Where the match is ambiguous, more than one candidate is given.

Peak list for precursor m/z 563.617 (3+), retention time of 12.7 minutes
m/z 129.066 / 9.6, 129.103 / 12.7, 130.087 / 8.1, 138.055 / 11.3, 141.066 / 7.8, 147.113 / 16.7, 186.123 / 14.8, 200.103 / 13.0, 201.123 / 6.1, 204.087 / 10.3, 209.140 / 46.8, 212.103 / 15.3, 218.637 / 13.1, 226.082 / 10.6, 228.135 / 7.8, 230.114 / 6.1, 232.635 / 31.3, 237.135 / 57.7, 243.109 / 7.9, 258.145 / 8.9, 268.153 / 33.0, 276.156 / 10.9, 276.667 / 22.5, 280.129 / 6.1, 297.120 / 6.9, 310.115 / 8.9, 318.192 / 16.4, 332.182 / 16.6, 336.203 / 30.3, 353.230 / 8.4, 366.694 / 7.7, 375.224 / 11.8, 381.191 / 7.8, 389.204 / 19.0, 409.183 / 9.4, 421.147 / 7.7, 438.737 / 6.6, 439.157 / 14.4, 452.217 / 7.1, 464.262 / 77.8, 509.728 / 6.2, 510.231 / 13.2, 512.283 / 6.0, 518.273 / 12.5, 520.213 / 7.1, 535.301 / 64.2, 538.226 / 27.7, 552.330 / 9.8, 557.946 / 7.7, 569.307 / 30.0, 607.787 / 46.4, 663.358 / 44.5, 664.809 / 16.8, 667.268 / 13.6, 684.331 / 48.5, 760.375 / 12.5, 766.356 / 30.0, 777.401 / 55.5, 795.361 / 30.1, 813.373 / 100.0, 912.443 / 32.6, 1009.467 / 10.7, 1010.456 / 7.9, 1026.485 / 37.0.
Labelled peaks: [(147.11, "y1+"), (276.16, "y2+"), (375.22, "y3+"), (512.28, "y4+"), (569.31, "y5+"), (684.33, "y6+"), (813.37, "y7+"), (912.44, "y8+"), (1026.49, "y9+"), (237.14, "b2+"), (336.20, "b3+"), (464.26, "b4+"), (232.64, "b4++"), (535.30, "b5+"), (268.15, "b5++"), (663.36, "b6+"), (332.18, "b6++"), (777.40, "b7+"), (389.20, "b7++"), (438.74, "b8++"), (129.10, "y1-H2O+"), (130.09, "y1-NH3+"), (258.15, "y2-H2O+"), (795.36, "y7-H2O+"), (1009.47, "y9-NH3+"), (318.19, "b3-H2O+"), (518.27, "b5-NH3+"), (760.38, "b7-NH3+"), (209.14, "a2+"), (557.95, "prec-NH3+++"), (200.10, "internal QA"), (228.14, "internal VQ"), (243.11, "internal QN"), (310.12, "internal DGH"), (409.18, "internal DGHV"), (439.16, "internal EDGH"), (1010.46, "y9-NH3+ iso1")]
Candidates:
1. HVVQAQNVEDGHVEK [almost certain]
Mods: none
Molecular formula: C71H113N23O25
Theoretical neutral mass: 1687.8278 Da
Protein match: Uncharacterized protein (GPY51_04280, A0A6L9JJL7)
Taxon: Photorhabdus laumondii
Order not fixed by the main ion series: H1-V2

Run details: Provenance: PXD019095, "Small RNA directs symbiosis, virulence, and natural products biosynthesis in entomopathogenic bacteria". Organism(s): Photorhabdus laumondii. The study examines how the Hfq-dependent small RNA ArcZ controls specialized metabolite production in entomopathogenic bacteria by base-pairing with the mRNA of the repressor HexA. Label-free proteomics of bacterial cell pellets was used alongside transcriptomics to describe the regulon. The peptides result from digestion with trypsin. The instrument used was Q Exactive.